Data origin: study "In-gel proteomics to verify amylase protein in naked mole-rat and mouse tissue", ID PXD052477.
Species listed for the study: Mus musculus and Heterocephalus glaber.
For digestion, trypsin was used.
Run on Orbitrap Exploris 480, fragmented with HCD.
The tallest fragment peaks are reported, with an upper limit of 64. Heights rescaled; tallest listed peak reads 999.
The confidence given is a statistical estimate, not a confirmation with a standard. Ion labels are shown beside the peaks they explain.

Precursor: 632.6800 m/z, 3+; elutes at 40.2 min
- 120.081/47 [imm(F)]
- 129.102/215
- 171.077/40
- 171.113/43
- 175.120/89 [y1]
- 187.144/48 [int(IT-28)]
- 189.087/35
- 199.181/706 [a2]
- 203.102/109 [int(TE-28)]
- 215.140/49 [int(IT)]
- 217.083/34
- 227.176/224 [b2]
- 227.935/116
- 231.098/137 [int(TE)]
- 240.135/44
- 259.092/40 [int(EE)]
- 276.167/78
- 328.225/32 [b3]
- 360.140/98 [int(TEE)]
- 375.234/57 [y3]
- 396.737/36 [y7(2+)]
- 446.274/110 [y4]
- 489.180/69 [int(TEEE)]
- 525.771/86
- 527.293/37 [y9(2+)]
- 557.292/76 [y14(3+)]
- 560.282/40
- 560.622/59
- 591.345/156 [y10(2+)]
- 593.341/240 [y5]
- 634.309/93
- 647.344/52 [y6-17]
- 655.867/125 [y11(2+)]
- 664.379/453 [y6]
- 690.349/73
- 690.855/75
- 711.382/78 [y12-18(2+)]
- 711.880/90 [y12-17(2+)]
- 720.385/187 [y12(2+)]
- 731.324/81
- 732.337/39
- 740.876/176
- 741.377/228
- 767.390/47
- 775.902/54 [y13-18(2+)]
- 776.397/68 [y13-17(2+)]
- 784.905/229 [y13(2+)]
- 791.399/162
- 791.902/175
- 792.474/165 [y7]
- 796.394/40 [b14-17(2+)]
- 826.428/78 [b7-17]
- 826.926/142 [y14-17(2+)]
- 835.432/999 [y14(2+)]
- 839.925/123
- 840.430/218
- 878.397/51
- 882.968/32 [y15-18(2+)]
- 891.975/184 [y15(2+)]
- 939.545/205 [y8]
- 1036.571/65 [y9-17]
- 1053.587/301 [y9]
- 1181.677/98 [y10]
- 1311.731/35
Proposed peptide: IITEEEKNFKAFASLR
Conf.: very high, 99%
Elemental formula: C86H138N22O26
Calculated mass: 1895.0153 Da
Precursor error: +1.5 ppm
Matched intensity: 72%
Precursor neutral mass: 1895.018 Da
Stretches of unproven order: S14-L15